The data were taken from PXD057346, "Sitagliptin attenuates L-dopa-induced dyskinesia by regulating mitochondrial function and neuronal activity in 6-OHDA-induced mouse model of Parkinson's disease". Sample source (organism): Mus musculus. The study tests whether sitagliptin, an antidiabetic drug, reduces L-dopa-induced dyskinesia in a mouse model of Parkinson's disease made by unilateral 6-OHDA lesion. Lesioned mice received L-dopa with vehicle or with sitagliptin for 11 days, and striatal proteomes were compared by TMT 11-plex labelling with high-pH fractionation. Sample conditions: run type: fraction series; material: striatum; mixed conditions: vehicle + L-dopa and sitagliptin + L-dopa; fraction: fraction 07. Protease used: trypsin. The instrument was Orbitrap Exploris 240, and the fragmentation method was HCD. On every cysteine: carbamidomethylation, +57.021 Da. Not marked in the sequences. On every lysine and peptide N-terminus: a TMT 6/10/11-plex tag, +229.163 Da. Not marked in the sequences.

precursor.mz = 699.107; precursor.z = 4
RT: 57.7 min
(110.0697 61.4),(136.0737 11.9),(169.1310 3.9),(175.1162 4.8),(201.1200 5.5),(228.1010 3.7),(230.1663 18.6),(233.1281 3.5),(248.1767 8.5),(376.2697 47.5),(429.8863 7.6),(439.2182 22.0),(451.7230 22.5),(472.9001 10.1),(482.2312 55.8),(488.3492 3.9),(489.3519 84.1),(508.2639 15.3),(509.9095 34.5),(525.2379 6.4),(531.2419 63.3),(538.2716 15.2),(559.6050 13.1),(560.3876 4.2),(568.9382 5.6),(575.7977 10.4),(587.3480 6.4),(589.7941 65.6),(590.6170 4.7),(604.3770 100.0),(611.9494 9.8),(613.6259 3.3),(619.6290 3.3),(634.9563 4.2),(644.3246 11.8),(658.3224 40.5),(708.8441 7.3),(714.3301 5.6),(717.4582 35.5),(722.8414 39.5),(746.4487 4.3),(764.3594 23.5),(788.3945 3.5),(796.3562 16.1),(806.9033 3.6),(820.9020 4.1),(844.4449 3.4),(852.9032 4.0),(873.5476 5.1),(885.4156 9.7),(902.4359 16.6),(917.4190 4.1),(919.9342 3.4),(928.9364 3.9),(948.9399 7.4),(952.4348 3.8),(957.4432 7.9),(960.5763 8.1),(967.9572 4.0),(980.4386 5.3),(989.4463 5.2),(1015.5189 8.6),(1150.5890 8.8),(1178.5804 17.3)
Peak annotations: H immonium (110.07), Y immonium (136.07), tag ion (230.17), y_1 (376.27), b_9^3 (439.22), b_6^2 (451.72), b_10^3 (482.23), y_2 (489.35), b_7^2 (508.26), b_11^3 (531.24), b_12^3 (568.94), y_3-NH3 (587.35), b_8^2 (589.79), y_3 (604.38), b_13^3 (611.95), b_9^2 (658.32), b_10-NH3^2 (714.33), y_4 (717.46), b_10^2 (722.84), b_11^2 (796.36), b_12^2 (852.90), y_6 (873.55), b_6-NH3 (885.42), b_6 (902.44), b_13^2 (917.42), y_7 (960.58), b_15-H2O^2 (980.44), b_15^2 (989.45), b_7 (1015.52), a_8 (1150.59), b_8 (1178.58)
Proposed peptide: TREGNDLYHEM[Oxidation]IESGVIN[Deamidated]LK
How sure: secure, 99%
Mods: oxidation on M11 and deamidation on N18
Chemical formula: C115[13C]8H199N29[15N]2O40S
Calculated mass: 2792.4420 Da
Intensity explained: 77%
Cleavages seen: 14 of 19
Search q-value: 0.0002
Source protein: ATP synthase F(1) complex catalytic subunit beta, mitochondrial (Atp5f1b, P56480)
Species: Mus musculus
Observed mass: 2792.399 Da
Residues the ladder does not order: T1-D6